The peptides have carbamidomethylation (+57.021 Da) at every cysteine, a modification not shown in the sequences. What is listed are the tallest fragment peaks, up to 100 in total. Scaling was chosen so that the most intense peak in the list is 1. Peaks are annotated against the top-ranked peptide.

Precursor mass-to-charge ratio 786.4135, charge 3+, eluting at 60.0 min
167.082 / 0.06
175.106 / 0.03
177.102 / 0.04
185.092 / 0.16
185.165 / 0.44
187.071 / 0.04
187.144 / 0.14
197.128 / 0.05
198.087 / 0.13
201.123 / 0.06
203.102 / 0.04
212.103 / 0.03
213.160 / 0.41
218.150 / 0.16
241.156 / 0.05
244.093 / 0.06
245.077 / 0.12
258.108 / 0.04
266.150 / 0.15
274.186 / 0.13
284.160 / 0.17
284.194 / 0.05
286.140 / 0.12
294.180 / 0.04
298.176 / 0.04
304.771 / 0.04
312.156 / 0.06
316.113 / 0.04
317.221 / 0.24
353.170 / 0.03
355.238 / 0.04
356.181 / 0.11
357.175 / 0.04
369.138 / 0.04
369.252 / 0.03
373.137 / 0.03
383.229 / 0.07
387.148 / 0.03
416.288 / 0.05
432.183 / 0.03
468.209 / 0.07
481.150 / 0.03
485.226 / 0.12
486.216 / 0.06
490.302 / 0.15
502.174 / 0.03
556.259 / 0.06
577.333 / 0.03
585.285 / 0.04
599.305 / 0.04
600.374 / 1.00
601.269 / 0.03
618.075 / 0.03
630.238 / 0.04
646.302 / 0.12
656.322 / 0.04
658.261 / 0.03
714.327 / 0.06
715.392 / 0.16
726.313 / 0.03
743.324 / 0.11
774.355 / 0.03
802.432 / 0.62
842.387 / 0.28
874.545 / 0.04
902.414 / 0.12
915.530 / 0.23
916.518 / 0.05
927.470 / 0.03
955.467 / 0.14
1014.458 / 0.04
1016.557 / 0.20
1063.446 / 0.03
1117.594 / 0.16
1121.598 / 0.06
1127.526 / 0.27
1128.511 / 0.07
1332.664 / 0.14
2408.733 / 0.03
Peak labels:
mz,ion
218.15,y2+ +AK
317.22,y3+ +V
416.29,y4+ +V
600.37,y6+ +PS
715.39,y7+ +D
802.43,y8+ +S
915.53,y9+ +L
1016.56,y10+ +T
1117.59,y11+ +T
213.16,b2+ +IV
284.19,b3+ +A
599.31,b6+ +GEE
714.33,b7+ +D
842.39,b8+ +Q
955.47,b9+ +L
1127.53,b11+ +GD
201.12,y2-NH3+
185.17,a2+
167.08,internal PS-H2O
175.11,internal TT-CO
185.09,internal PS
187.07,internal GE
203.10,internal TT
244.09,internal DQ
245.08,internal ED
258.11,internal AGE
266.15,internal PSV-H2O
284.16,internal PSV
286.14,internal LGD
316.11,internal GEE
357.18,internal DQL
373.14,internal EDQ
383.23,internal PSVV
387.15,internal AGEE
486.22,internal EDQL
Leading candidate: IVAGEEDQLGDITTLSDPSVVAK
Confidence in the match: firm, 99%
Other contenders: none
Molecular formula: C101H169N25O39 | Error: +7.5 ppm | Share of listed intensity explained: 69% | Bonds covered: 16 of 22 | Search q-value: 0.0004 | Observed mass: 2356.219 Da | Residues whose order the peaks leave open: I1-V2, G4-E6, G10-D11, P18-S19, A22-K23

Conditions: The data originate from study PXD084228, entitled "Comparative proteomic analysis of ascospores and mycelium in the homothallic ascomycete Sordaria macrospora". The material is from Sordaria macrospora. Sample conditions: genotype: wild type; medium: SWG medium. Digestion of the proteins employed trypsin. Fragmentation by HCD; spectra measured on Q Exactive HF.